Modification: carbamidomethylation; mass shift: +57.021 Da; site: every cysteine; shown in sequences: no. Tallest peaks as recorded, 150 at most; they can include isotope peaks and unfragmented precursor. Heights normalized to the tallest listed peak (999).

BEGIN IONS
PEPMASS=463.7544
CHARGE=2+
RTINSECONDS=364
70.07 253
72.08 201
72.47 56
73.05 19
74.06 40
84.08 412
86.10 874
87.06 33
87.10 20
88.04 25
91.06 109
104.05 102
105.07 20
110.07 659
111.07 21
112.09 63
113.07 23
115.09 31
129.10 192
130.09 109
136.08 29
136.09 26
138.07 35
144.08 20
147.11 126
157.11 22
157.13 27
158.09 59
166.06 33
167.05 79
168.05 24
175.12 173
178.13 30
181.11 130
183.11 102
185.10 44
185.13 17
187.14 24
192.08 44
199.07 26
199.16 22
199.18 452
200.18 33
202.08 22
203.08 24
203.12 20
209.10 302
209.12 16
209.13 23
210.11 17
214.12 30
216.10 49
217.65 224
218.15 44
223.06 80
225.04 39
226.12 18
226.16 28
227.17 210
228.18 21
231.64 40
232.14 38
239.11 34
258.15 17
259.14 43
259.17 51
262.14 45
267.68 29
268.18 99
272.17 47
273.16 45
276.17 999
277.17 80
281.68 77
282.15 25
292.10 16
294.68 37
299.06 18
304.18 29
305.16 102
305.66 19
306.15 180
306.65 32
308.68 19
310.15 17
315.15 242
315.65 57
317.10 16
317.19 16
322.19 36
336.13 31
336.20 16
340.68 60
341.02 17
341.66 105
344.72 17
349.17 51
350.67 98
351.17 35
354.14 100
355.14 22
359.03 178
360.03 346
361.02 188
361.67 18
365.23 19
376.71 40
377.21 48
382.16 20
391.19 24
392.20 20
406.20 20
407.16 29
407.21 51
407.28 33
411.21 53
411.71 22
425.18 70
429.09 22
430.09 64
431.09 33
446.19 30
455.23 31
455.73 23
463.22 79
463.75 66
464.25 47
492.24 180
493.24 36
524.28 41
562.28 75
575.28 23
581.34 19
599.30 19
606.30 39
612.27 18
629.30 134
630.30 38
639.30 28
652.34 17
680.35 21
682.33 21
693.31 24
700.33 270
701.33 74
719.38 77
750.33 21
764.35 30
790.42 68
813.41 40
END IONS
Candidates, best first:
  LLAHTDTR: 0.99
Modified residues: none | Theoretical neutral mass: 925.4981 Da | Precursor mass error: -4.2 ppm | Share of listed intensity explained: 52% | Bond coverage: 7 of 7 | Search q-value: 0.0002 | Protein: Glycine--tRNA ligase alpha subunit (glyQ, A0A0K2GF60) | Protein positions: 223-230 | Organism: Nitrospira moscoviensis | Neutral mass: 925.494 Da | Order taken from the database: none
Ions assigned: 175.12 is y1+; 276.17 is y2+; 391.19 is y3+; 492.24 is y4+; 629.30 is y5+; 315.15 is y5++; 700.33 is y6+; 350.67 is y6++; 813.41 is y7+; 407.21 is y7++; 227.17 is b2+; 157.11 is y1-H2O+; 158.09 is y1-NH3+; 258.15 is y2-H2O+; 259.14 is y2-NH3+; 612.27 is y5-NH3+; 306.15 is y5-H2O++; 682.33 is y6-H2O+; 341.66 is y6-H2O++; 199.18 is a2+; 157.13 is LA-CO internal; 181.11 is AH-CO internal; 185.13 is LA internal; 209.10 is AH internal; 239.11 is HT internal; 310.15 is AHT internal; 322.19 is LAH internal; 336.13 is HTD-H2O internal; 354.14 is HTD internal; 425.18 is AHTD internal; 74.06 is T immonium; 86.10 is L/I immonium; 88.04 is D immonium; 110.07 is H immonium; 112.09 is R-NH3 immonium; 87.10 is L/I immonium isotope; 111.07 is H immonium isotope; 200.18 is a2+ isotope; 210.11 is AH internal isotope; 228.18 is b2+ isotope; 277.17 is y2+ isotope; 306.65 is y5-H2O++ isotope; 315.65 is y5++ isotope; 351.17 is y6++ isotope; 355.14 is HTD internal isotope; 493.24 is y4+ isotope; 630.30 is y5+ isotope; 701.33 is y6+ isotope

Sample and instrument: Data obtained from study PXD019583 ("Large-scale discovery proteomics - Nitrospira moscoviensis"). The sample was obtained from Nitrospira moscoviensis. The digestion used trypsin. Note that the instrument was Q Exactive.